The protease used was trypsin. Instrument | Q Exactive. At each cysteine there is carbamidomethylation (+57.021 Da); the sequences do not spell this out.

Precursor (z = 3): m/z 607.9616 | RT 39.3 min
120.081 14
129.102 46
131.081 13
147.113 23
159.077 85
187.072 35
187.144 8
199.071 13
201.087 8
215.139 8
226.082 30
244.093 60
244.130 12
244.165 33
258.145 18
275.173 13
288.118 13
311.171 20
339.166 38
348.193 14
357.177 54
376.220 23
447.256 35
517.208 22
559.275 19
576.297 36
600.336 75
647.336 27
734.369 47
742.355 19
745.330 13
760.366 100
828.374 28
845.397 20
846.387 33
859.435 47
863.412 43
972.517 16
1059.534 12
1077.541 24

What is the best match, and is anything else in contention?
DATDDKVTIESAEATQK
Match probability: 99%

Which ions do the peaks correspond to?
y1-H2O 129.102, y1 147.113, a2 159.077, b2 187.072, internal TI-CO 187.144, internal AE 201.087, internal TI 215.139, internal DK 244.130, y2-NH3 258.145, y2 275.173, b3 288.118, y3 376.220, y4 447.256, y5-NH3 559.275, y5 576.297, y6 647.336, y7 734.369, b7 745.330, b8-H2O 828.374, y8-H2O 845.397, b8 846.387, y8 863.412, y10-H2O 1059.534, y10 1077.541